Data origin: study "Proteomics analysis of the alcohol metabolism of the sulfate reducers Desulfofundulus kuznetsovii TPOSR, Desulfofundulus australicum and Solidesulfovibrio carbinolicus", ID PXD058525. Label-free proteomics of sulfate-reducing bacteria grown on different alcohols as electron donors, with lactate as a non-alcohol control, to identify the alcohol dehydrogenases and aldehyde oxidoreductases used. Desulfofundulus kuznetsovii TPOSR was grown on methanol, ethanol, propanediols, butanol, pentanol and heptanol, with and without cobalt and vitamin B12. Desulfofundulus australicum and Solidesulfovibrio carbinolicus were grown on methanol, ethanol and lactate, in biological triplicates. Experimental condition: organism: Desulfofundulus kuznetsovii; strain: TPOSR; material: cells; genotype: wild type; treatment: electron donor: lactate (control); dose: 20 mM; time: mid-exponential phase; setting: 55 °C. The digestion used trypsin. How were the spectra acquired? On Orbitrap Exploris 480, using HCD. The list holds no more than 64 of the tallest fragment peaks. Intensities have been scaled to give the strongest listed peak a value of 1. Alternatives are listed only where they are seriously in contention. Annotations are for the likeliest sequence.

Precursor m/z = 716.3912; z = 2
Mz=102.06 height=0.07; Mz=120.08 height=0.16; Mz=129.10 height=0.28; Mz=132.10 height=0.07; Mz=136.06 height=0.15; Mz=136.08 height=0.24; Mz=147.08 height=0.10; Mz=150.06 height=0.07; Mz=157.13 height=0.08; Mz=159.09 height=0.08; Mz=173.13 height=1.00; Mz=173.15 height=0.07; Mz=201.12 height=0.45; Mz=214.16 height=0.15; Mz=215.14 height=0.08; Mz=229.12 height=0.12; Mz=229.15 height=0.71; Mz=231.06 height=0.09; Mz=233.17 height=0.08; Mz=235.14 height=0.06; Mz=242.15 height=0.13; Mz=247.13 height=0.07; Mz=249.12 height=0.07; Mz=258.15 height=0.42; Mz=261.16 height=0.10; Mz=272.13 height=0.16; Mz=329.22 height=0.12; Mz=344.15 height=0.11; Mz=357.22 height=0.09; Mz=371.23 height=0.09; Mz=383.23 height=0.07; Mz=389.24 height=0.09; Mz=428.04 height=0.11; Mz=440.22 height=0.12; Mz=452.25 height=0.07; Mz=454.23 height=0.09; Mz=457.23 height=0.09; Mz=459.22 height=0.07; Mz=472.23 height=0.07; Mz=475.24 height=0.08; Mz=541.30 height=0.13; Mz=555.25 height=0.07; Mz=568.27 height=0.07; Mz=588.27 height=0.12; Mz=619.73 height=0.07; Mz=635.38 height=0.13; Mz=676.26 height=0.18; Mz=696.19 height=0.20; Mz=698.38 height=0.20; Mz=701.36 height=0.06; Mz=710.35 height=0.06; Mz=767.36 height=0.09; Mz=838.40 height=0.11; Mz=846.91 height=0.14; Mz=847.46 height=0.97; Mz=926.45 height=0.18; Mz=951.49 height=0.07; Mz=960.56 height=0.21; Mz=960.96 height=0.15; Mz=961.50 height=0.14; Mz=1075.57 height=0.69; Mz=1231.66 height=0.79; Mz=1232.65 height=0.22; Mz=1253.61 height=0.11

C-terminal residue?
Lysine, written K.

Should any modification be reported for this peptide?
Yes, record deamidation on N8.

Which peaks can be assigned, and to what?
Imm-E at 102.06; Imm-F at 120.08; y_1-H2O at 129.10; a_2 at 173.13; b_2 at 201.12; internal DL at 229.12; b_3 at 258.15; internal GVD at 272.13; a_4 at 329.22; b_4 at 357.22; y_3-H2O at 371.23; y_3 at 389.24; b_5-H2O at 454.23; internal PN[Deamidated]FVE at 588.27; y_5 at 635.38; y_7 at 847.46; y_9 at 1075.57; y_11 at 1231.66

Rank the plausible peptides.
SIGVDLPN[Deamidated]FVELK (98%)

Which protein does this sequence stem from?
Elongation factor P (efp, A0A1M5CUY7, Desulfofundulus australicus), residues 120 to 132 (shared; other genes: 1).

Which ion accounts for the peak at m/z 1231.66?
For m/z 1231.66, the assignment is y_11: the last 11 residues (GVDLPNFVELK), charge 1+.

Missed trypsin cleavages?
None.